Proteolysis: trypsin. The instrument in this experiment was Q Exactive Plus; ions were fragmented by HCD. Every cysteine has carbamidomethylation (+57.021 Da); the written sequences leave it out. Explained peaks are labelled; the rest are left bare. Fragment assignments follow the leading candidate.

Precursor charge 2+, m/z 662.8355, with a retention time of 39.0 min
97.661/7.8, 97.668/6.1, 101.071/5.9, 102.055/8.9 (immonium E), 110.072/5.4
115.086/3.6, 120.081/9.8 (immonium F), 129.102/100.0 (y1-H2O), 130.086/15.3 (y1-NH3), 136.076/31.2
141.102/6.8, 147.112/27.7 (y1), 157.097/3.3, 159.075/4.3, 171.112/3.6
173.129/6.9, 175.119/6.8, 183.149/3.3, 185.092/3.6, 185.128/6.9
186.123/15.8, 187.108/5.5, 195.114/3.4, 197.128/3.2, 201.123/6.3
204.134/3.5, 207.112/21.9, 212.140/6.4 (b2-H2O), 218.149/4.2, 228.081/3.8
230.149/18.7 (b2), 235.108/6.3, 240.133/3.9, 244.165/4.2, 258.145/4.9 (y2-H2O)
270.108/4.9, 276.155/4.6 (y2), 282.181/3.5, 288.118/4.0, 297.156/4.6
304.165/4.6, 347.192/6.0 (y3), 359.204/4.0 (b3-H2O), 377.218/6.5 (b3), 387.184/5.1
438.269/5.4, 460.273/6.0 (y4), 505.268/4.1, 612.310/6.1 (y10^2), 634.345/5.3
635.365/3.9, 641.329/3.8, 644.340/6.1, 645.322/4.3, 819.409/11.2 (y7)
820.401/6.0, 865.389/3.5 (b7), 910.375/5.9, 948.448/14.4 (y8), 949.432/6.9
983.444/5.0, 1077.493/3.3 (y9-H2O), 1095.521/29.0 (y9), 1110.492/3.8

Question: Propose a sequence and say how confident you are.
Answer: TKFETEELAEK
Est. probability: 0.99

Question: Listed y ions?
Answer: y1, y2, y3, y4, y7, y8, y9 and y10.

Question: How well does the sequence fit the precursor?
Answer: +0.5 ppm, based on a calculated m/z of 662.8352.

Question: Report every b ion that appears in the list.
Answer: b2, b3 and b7.

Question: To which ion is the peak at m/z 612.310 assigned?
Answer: m/z 612.310 corresponds to y10^2, i.e. the last 10 residues (KFETEELAEK), charge 2+.